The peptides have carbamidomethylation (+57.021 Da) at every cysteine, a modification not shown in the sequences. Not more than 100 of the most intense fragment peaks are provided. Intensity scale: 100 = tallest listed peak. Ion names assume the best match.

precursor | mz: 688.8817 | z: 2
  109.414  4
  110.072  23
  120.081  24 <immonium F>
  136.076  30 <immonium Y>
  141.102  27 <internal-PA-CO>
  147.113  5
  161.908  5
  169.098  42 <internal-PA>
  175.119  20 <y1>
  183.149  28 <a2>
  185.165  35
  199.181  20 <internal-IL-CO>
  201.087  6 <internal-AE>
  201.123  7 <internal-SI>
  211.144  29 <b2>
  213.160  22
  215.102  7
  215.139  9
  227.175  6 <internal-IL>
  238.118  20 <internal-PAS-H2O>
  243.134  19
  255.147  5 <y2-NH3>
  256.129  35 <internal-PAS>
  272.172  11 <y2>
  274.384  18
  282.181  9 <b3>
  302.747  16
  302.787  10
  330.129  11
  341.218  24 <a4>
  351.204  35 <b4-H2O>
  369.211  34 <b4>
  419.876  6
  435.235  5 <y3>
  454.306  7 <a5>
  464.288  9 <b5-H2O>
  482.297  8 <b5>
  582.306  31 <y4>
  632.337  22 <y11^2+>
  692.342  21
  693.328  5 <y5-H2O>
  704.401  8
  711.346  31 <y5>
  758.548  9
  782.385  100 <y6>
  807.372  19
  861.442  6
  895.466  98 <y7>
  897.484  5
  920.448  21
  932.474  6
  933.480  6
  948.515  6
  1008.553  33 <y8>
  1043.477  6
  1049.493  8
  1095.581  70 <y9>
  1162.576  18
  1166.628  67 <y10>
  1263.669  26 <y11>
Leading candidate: IPASILAEFYPR - confident
Molecular formula: C66H101N15O17
Calculated mass: 1375.7500 Da
Precursor mass error: -0.8 ppm
Backbone bonds with an ion: 11 of 11
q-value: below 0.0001
Protein: V-type proton ATPase subunit B (Vha55, P31409)
Protein positions: 475-486
Species: Drosophila melanogaster
Neutral mass: 1375.749 Da
Residues the ladder does not order: none

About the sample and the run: Organism of origin: Drosophila melanogaster. Sample conditions: material: flight muscle. Enzymatic digestion was performed using trypsin. Spectra from Q Exactive HF, fragmentation method HCD.